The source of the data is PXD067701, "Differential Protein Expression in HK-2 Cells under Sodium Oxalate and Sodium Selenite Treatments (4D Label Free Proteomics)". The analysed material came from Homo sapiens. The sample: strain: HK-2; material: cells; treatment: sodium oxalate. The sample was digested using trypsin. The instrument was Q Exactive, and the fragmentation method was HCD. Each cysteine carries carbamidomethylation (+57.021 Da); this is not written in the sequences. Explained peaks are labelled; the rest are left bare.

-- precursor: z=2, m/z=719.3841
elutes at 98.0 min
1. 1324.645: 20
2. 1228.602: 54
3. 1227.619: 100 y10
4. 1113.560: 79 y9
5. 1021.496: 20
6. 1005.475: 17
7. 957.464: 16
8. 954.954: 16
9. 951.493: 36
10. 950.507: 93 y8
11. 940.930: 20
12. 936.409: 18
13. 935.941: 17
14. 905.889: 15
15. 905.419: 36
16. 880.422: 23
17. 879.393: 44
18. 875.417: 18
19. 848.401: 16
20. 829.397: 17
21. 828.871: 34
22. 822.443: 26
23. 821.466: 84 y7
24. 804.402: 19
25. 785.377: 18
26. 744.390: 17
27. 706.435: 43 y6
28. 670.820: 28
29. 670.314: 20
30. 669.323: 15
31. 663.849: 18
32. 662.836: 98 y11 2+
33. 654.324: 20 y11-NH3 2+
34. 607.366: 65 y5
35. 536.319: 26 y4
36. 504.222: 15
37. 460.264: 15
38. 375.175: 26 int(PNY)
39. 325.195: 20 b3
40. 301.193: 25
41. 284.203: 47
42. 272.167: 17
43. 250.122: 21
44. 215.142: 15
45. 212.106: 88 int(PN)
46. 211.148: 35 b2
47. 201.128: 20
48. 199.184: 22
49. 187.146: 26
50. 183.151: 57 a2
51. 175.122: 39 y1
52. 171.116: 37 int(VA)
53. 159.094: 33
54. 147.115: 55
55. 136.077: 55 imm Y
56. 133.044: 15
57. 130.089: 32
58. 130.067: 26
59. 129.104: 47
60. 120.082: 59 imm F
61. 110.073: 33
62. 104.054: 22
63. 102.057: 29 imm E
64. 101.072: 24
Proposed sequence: LPNYEDVATFLR (confidence 99%)
Modifications: none | Molecular formula: C66H100N16O20 | Calculated monoisotopic mass: 1436.7300 Da | Bonds covered: 9 of 11 | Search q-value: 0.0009 | Source protein: U5 small nuclear ribonucleoprotein 200 kDa helicase (SNRNP200, O75643) | Location: 655-666